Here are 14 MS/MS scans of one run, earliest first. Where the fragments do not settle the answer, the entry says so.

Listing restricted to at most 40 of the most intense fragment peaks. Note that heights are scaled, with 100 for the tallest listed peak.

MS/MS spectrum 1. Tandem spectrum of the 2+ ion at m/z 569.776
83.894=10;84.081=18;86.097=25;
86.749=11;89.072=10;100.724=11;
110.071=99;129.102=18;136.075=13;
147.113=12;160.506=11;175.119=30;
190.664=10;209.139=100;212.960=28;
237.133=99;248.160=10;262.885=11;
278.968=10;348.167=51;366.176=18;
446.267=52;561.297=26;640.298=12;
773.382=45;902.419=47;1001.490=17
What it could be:
#1 HVEPDN(+0.98)TAVR (prob. 0.98)
Formula: C47H75N15O18
Bond coverage: 6 of 9
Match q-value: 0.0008
Order not shown by the fragments: P4-D5, T7-V9
Explained peaks:
110.071,immonium H
175.119,y1
209.139,a2
237.133,b2
348.167,b3-H2O
366.176,b3
446.267,y4
561.297,y5
773.382,y7
902.419,y8
1001.490,y9

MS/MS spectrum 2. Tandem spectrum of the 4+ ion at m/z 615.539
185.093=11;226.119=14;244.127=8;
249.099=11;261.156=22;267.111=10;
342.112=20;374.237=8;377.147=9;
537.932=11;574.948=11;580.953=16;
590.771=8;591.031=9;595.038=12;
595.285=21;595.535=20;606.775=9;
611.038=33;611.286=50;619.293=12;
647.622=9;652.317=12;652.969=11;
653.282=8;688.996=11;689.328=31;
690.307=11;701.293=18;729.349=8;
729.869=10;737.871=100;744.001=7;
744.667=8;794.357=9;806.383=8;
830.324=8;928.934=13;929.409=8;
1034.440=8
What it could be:
#1 QTM(+15.99)QVDEHPRPQTTM(+31.99)EQLNK (prob. 0.85)
Formula: C99H163N31O38S2
Bond coverage: 12 of 19
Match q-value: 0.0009
Order not shown by the fragments: Q1-T2, P9-R10, P11-T14, M15-E16, N19-K20
Explained peaks:
226.119,internal PQ
244.127,y2-NH3
261.156,y2
374.237,y3
377.147,b3
537.932,y13+++
580.953,y14+++
611.038,precursor-H2O++++
611.286,y10++
619.293,y15+++
652.317,y16+++
653.282,b16+++
701.293,b6-H2O
729.349,y12-NH3++
737.871,y12++
744.001,y18+++
794.357,y6
806.383,y13++
830.324,b7-H2O
1034.440,b17-H2O++

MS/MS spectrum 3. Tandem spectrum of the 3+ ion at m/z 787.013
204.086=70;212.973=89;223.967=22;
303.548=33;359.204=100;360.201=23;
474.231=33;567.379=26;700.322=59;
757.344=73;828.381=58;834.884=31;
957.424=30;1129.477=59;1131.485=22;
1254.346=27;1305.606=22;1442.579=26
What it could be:
#1 SGAGTGEEPGSQGLN(+0.98)GEAGPEDPSR picked at isotope +2 (prob. 0.90)
Formula: C93H145N29O43
Bond coverage: 8 of 24
Order not shown by the fragments: S1-E8, P9-L14, N15-G16, P20-E21, P23-R25
Explained peaks:
359.204,y3
474.231,y4
700.322,y6
757.344,y7
828.381,y8
834.884,y17++
957.424,y9
1129.477,y11

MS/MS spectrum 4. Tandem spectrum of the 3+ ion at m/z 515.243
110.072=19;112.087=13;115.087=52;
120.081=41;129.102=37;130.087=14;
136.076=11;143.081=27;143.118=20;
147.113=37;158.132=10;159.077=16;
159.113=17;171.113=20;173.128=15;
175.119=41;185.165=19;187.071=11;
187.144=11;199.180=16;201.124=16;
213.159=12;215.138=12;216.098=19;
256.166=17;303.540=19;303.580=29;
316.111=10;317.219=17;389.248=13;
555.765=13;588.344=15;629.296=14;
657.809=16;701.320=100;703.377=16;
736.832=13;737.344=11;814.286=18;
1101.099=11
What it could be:
#1 AASGFNAAEDAQTLR, carrying a sodium ion in place of a proton (+21.982 Da) at an undetermined site (prob. 0.90)
Explained peaks:
112.087,immonium R-NH3
115.087,a2
120.081,immonium F
143.081,b2
159.077,internal AS
175.119,y1
187.071,internal DA
187.144,internal TL-CO
215.138,internal TL
216.098,internal ASG
389.248,y3
555.765,y10++
588.344,y5
629.296,y11++
657.809,y12++
701.320,y13++
703.377,y6
736.832,y14++

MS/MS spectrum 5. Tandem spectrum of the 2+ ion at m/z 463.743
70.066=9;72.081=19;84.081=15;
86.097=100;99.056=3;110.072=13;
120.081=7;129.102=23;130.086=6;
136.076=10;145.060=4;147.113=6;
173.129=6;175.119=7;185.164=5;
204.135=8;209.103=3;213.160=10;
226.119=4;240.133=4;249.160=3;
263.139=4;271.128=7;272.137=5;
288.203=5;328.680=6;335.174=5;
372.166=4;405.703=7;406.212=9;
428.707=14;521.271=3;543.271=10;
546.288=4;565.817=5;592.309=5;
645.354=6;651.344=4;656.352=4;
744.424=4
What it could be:
#1 (+27.99)-EILHAMGK (prob. 0.85)
Formula: C40H67N11O12S
Bond coverage: 6 of 7
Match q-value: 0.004
Order not shown by the fragments: E1-I2
Explained peaks:
84.081,immonium K-NH3
86.097,immonium L/I
110.072,immonium H
129.102,y1-H2O
130.086,y1-NH3
147.113,y1
204.135,y2
209.103,internal HA
271.128,b2
272.137,y5++
328.680,y6++
335.174,y3
406.212,y4
521.271,b4
543.271,y5
592.309,b5
656.352,y6

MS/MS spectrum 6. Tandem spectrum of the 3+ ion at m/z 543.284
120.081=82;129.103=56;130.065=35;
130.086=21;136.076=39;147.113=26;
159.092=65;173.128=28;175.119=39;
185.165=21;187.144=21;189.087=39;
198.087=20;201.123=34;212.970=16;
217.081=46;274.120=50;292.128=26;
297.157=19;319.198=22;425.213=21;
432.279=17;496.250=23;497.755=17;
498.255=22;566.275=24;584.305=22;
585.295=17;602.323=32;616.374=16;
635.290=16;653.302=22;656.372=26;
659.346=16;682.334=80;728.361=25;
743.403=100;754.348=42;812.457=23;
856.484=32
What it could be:
#1 QSVWT(-18.01)STISSHLATK (prob. 0.55)
#2 QSVWTS(-18.01)TISSHLATK (prob. 0.10)
#3 QSVWTST(-18.01)ISSHLATK (prob. 0.10)
#4 QS(-18.01)VWTSTISSHLATK (prob. 0.10)
Explained peaks (top candidate):
129.103,y1-H2O
130.086,y1-NH3
147.113,y1
159.092,immonium W
198.087,b2-H2O
297.157,b3-H2O
319.198,y3
425.213,internal ISSH
432.279,y4
566.275,b5-H2O
653.302,b6-H2O
656.372,y6
682.334,b13-NH3++
743.403,y7
754.348,b7-H2O
856.484,y8

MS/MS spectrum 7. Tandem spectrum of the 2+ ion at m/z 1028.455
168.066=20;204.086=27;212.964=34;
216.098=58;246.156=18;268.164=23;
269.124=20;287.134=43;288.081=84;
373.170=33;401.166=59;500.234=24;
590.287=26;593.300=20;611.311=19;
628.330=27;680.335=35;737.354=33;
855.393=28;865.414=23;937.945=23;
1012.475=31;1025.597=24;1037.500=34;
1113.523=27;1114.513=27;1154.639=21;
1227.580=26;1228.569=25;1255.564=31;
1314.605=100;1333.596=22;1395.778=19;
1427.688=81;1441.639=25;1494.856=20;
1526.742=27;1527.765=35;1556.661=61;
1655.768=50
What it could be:
#1 DGDLVDWW(+31.99)TQQSANNFK (prob. 0.90)
Formula: C90H126N24O32
Bond coverage: 8 of 16
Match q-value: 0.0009
Order not shown by the fragments: D1-D3, T9-Q11, A13-K17
Explained peaks:
269.124,internal QSA-H2O
287.134,internal QSA
288.081,b3
373.170,a4
401.166,b4
500.234,b5
593.300,y5
680.335,y6
1037.500,y9
1255.564,y10
1441.639,y11
1556.661,y12

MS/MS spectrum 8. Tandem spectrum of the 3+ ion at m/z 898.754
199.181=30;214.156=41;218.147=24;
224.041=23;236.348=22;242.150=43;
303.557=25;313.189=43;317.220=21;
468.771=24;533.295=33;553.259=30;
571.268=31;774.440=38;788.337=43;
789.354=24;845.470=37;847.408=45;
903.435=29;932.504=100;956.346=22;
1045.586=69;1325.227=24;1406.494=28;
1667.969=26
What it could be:
#1 QLAEEPMDTDQGSNMLSAIQSEVAK picked at isotope +2 (prob. 0.85)
Formula: C110H182N30O44S2
Bond coverage: 10 of 24
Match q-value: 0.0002
Order not shown by the fragments: Q1-L2, P6-M15, I19-Q20, S21-E22, A24-K25
Explained peaks:
214.156,a2
218.147,y2
242.150,b2
313.189,b3
317.220,y3
533.295,y5
553.259,b5-H2O
571.268,b5
774.440,y7
845.470,y8
932.504,y9
1045.586,y10

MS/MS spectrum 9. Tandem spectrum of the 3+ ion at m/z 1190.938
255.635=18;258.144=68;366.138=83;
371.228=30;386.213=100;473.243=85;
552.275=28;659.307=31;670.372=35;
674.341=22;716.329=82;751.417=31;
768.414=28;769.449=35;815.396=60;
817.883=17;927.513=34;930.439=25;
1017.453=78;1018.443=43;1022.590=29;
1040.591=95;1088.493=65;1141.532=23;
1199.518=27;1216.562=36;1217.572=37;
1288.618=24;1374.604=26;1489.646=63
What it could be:
#1 SAVLPSTLTGIPTNAVSVVSSVDSAQASDVGGESPGGR picked at isotope +1 (prob. 0.85)
Formula: C149H249N43O58
Bond coverage: 15 of 37
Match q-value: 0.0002
Order not shown by the fragments: S1-V3, P5-L8, T9-G10, P12-V22, S24-A25, S28-D29, G32-E33, P35-R38
Explained peaks:
258.144,b3
371.228,b4
386.213,y4
473.243,y5
659.307,y7
716.329,y8
769.449,b8
815.396,y9
927.513,b10
1017.453,y11
1022.590,b11-H2O
1040.591,b11
1088.493,y12
1199.518,y13-NH3
1216.562,y13
1217.572,y13 isotope
1374.604,y15
1489.646,y16

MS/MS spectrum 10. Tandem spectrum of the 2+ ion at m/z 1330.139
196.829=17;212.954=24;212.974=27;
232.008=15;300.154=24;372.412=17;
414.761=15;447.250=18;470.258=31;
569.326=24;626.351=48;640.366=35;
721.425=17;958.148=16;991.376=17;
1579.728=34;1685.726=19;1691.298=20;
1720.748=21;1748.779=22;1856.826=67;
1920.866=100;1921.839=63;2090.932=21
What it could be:
#1 EVALGVGIPEDAIFTM(+15.99)PDRGEC(+71.04)VPG (prob. 0.70)
#2 EVALGVGIPEDAIFTMPDRGEC(+71.04)VP(+15.99)G (prob. 0.20)
Explained peaks (top candidate):
300.154,b3
470.258,b5
569.326,b6
626.351,b7
721.425,b8-H2O
1579.728,y14
1920.866,y17
2090.932,y19

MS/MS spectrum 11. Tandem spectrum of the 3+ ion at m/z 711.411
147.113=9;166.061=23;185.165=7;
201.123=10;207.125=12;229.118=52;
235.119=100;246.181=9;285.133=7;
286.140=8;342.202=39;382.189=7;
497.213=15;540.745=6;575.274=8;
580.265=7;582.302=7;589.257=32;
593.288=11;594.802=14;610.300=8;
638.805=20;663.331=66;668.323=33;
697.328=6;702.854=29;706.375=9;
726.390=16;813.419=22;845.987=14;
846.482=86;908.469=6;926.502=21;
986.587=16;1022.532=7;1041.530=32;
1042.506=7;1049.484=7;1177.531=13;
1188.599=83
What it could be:
#1 VELVPPTPAEIPTAIQ(+0.98)SLKK (prob. 0.70)
Explained peaks:
147.113,y1
201.123,a2
229.118,b2
342.202,b3
593.288,internal PPTPAE
846.482,y16++
986.587,y9

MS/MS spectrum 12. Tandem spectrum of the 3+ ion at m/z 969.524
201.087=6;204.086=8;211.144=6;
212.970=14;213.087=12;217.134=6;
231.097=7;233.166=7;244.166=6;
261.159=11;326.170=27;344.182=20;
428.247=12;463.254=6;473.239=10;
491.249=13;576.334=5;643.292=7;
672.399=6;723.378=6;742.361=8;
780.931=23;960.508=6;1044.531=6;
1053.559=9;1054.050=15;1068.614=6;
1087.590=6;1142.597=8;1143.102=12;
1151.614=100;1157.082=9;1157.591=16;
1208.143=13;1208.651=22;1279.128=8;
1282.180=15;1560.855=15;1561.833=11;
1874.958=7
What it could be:
#1 ETLFLPVSTEEVPPRPPSFPEKPSPK picked at isotope +1 (prob. 0.90)
Formula: C135H209N31O40
Bond coverage: 8 of 25
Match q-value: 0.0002
Order not shown by the fragments: E1-T2, P6-V7, S8-V12, P13-K22, P23-S24, P25-K26
Explained peaks:
211.144,internal LP
213.087,b2-H2O
231.097,b2
233.166,internal LF-CO
244.166,y2
261.159,internal LF
326.170,b3-H2O
344.182,b3
428.247,y4
463.254,a4
473.239,b4-H2O
491.249,b4
643.292,internal PVSTEE
780.931,y14++
1044.531,y19-H2O++
1053.559,y19++
1054.050,b19-NH3++
1142.597,y21-H2O++
1143.102,y21-NH3++
1151.614,y21++
1208.143,y22++
1208.651,y22++ isotope
1560.855,y14

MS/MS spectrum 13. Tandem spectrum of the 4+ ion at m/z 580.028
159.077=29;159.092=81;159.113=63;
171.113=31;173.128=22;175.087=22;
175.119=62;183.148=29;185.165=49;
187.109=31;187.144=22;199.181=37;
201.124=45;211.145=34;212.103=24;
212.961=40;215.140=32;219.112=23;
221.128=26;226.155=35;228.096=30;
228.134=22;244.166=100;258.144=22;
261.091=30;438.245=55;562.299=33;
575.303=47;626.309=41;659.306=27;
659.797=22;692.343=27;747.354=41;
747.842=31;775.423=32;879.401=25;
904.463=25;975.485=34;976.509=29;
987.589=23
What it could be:
#1 ASSVFWQQMEFAESLHGHPK picked at isotope +1 (prob. 0.90)
Formula: C105H150N28O30S
Bond coverage: 8 of 19
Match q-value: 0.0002
Order not shown by the fragments: A1-S2, S3-M9, E10-F11, S14-L15, G17-H18, P19-K20
Explained peaks:
159.077,b2
159.092,immonium W
226.155,y2-H2O
228.096,b3-H2O
244.166,y2
438.245,y4
575.303,y5
626.309,y11++
747.354,y13-NH3++
775.423,y7
904.463,y8
975.485,y9

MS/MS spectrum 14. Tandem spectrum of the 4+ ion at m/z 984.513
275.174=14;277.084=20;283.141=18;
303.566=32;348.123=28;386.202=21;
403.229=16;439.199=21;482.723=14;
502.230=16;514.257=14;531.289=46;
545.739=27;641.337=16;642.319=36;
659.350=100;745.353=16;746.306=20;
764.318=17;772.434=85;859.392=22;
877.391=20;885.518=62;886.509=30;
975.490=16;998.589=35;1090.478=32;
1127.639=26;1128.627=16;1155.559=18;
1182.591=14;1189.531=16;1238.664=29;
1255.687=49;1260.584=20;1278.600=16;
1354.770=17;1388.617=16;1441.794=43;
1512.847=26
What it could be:
#1 M(+15.99)EASLSELSGSVAQTVTQLQMTLASVQELLIQQQQK picked at isotope +1 (prob. 0.85)
Formula: C166H285N45O60S2
Bond coverage: 17 of 35
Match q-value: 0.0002
Order not shown by the fragments: M1-E2, S4-E7, S9-A13, Q14-L23, Q35-K36
Explained peaks:
275.174,y2
277.084,b2
348.123,b3
386.202,y3-NH3
403.229,y3
514.257,y4-NH3
531.289,y4
642.319,y5-NH3
659.350,y5
746.306,b7-H2O
764.318,b7
772.434,y6
859.392,b8-H2O
877.391,b8
885.518,y7
998.589,y8
1090.478,b11-H2O
1127.639,y9
1189.531,b12-H2O
1238.664,y10-NH3
1255.687,y10
1260.584,b13-H2O
1278.600,b13
1354.770,y11
1388.617,b14-H2O
1441.794,y12
1512.847,y13

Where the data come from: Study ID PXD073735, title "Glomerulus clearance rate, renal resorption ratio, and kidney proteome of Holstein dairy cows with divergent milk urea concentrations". This one is from Bos taurus. Conditions of this sample: strain: German Holstein; material: kidney cortex and medulla; medium: total mixed ration, 15% crude protein. Cleaved with trypsin. The spectra were recorded on Q Exactive HF.